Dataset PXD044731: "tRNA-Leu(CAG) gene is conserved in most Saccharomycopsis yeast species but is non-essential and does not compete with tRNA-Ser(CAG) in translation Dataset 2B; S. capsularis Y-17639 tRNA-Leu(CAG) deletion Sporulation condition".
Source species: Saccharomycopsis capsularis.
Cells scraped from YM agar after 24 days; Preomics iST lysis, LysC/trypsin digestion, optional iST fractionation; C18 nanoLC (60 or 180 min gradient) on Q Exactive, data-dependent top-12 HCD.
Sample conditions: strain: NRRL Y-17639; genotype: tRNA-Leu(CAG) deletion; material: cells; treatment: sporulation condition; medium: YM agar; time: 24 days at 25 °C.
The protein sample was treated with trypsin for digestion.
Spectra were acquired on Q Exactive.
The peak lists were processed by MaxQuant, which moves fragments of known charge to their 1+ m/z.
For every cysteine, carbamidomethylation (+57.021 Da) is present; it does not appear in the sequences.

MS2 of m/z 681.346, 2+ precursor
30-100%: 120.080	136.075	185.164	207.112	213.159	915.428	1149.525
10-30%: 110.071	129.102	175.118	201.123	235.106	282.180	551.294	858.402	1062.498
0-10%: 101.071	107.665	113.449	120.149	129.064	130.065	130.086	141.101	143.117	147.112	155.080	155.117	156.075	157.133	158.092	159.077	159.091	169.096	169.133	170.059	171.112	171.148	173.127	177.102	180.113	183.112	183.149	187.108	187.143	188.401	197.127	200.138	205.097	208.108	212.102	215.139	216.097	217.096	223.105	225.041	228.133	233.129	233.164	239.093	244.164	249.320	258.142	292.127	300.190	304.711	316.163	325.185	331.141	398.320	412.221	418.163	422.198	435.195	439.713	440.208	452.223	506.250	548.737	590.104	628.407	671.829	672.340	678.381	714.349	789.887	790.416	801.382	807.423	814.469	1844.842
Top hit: VISFGGSYVNYR
How sure: 99%
Mods: none
Chemical formula: C63H92N16O18
Calculated mass: 1360.6776 Da
Intensity explained: 68%
Bonds covered: 9 of 11
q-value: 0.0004
What each peak is: 185.164 (a2), 915.428 (y8), 1149.525 (y10), 120.080 (imm(F)), 136.075 (imm(Y)), 213.159 (b2), 207.112 (int. SF-28), 1062.498 (y9), 175.118 (y1), 858.402 (y7), 235.106 (int. SF), 201.123 (int. IS), 551.294 (y4), 282.180 (b3-18), 300.190 (b3), 452.223 (y3), 714.349 (y5), 801.382 (y6), 173.127 (int. IS-28), 292.127 (int. SFG), 205.097 (int. FG), 435.195 (y3-17), 672.340 (parent-18^2+), 183.112 (int. IS-18), 177.102 (int. FG-28), 158.092 (y1-17), 217.096 (int. SF-18)